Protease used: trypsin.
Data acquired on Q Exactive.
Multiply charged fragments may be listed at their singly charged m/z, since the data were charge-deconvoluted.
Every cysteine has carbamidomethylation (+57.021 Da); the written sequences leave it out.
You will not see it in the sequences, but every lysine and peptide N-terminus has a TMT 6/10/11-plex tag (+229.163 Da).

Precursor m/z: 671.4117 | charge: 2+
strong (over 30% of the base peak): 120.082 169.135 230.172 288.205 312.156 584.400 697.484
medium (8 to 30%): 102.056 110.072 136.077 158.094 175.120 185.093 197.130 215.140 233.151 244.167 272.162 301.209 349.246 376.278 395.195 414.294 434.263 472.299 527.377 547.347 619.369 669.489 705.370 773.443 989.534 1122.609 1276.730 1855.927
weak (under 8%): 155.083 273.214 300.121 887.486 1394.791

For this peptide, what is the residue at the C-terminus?
Leucine or isoleucine, L/I.

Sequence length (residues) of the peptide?
Length: 11 residues.

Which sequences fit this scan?
AILGLPVDTTL - confident, 99%

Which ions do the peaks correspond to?
233.151 -> y2 | 301.209 -> b1 | 414.294 -> b2 | 527.377 -> b3 | 584.400 -> b4 | 697.484 -> b5 | 215.140 -> y2-H2O | 273.214 -> a1 | 669.489 -> a5 | 312.156 -> int(PVD) | 230.172 -> cleaved tag

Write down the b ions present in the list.
b1, b2, b3, b4 and b5.

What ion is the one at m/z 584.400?
m/z 584.400 represents b4, namely the first 4 residues (AILG), charge 1+.

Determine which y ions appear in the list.
y2.